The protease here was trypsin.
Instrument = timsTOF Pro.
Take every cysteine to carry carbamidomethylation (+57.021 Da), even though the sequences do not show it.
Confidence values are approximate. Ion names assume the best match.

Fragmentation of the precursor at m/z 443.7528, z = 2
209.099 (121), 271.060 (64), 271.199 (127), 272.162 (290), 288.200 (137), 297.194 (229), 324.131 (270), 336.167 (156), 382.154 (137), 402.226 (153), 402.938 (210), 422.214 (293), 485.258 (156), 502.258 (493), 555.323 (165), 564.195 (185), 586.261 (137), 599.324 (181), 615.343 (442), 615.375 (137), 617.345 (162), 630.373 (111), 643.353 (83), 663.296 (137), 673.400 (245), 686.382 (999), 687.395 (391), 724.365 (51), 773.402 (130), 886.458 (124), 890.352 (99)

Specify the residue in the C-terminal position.
Residue: arginine (R).

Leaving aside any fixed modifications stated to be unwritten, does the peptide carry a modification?
Nope.

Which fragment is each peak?
502.258 [y4]; 686.382 [y6 +AL]; 272.162 [b3 +SLA]; 615.343 [b6 +LTE]

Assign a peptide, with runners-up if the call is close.
SLALTEPR - very high, 98%